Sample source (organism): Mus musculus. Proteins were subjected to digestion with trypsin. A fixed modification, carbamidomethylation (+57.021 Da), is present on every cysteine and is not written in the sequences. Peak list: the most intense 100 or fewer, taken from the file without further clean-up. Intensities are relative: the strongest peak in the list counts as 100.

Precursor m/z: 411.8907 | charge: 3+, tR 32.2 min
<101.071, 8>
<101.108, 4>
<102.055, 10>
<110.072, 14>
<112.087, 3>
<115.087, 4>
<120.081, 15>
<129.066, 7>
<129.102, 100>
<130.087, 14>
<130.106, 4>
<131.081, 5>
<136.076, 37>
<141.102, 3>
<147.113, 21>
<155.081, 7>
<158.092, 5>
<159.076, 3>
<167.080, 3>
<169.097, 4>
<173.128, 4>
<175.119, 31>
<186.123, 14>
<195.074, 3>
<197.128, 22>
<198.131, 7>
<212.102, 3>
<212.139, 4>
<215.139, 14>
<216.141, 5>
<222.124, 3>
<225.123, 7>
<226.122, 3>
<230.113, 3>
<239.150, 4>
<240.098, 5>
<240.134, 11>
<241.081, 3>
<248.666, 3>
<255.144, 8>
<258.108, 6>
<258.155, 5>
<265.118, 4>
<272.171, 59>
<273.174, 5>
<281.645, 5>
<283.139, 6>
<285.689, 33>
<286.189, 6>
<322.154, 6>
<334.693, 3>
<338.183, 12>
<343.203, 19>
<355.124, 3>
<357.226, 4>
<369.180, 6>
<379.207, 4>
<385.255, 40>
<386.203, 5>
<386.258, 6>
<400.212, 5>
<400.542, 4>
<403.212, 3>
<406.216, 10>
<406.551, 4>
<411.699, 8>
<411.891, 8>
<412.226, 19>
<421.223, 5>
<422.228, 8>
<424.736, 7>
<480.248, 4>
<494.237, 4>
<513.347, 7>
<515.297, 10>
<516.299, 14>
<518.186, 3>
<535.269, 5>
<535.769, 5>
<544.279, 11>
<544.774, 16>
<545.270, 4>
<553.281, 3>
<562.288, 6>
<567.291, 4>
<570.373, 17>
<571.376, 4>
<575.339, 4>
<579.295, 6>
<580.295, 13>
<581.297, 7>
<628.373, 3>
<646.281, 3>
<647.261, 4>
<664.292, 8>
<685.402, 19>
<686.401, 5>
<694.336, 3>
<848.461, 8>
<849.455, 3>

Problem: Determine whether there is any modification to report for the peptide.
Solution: Yes. The peptide carries the following: deamidation on N5.

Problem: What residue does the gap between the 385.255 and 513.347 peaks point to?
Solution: Between the peaks lies a gap of 128.092, matching lysine (K), for which the residue mass is 128.095.

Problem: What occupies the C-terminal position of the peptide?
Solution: R = arginine.

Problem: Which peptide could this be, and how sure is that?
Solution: {"KQEYN[Deamidated]GKIPR": "confident, 99%"}

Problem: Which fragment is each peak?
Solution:
Q immonium: 101.071
a1: 101.108
E immonium: 102.055
R-NH3 immonium: 112.087
b2-H2O++: 120.081
Y immonium: 136.076
y1-NH3: 158.092
y1: 175.119
int GK: 186.123
int QE-CO: 230.113
b2-H2O: 239.150
int QE-H2O: 240.098
b2-NH3: 240.134
y4-NH3++: 248.666
y2-NH3: 255.144
int QE: 258.108
y2: 272.171
y2 13C: 273.174
y5++: 285.689
y5++ 13C: 286.189
y6-NH3++: 334.693
y6++: 343.203
b3-NH3: 369.180
y3: 385.255
b3: 386.203
y3 13C: 386.258
parent-NH3+++: 406.216
parent-NH3+++ 13C: 406.551
parent+++: 411.891
y7++: 424.736
y8-H2O++: 480.248
y4: 513.347
y9-H2O++: 544.279
y9-NH3++: 544.774
y9-NH3++ 13C: 545.270
y9++: 553.281
y5: 570.373
y5 13C: 571.376
b5-H2O: 646.281
b5-NH3: 647.261
b5: 664.292
y6: 685.402
y6 13C: 686.401
y7: 848.461

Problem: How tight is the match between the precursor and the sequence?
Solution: From the calculated m/z, 411.8911, an error of -0.9 ppm follows.

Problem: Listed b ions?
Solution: b3 and b5.